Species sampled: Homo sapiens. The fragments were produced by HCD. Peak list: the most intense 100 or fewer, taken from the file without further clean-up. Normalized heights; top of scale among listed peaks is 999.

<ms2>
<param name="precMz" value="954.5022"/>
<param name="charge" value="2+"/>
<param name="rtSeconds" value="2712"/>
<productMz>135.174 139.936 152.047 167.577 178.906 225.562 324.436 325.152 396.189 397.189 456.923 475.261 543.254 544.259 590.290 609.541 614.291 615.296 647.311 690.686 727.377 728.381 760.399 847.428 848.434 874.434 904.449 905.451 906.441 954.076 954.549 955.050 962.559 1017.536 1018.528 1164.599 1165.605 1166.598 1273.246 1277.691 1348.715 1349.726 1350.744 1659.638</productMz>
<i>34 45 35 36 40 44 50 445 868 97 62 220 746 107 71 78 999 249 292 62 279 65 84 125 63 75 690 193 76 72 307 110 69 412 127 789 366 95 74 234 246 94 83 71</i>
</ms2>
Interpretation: QVNAFAIFIGSLGDQATR, probability 0.99
Mods: none
Chemical formula: C85H134N24O26
Theoretical neutral mass: 1906.9901 Da
Taxon: Homo sapiens
Observed mass: 1906.990 Da
Residues whose order the peaks leave open: Q1-F5, Q15-R18
Marked peaks: b6-NH3+ at 614.29, b4-NH3+ at 396.19, y11+ at 1164.60, b5-NH3+ at 543.25, y9+ at 904.45, b3-NH3+ at 325.15, y10+ at 1017.54, y11+ isotope at 1165.61, y6+ at 647.31, b7-NH3+ at 727.38, b6-NH3+ isotope at 615.30, y13+ at 1348.72, y12+ at 1277.69, y4+ at 475.26, y9+ isotope at 905.45, y8+ at 847.43, b5-NH3+ isotope at 544.26, b4-NH3+ isotope at 397.19, y13+ isotope at 1349.73, y7+ at 760.40, b8-NH3+ at 874.43, y5+ at 590.29, b7-NH3+ isotope at 728.38, y8+ isotope at 848.43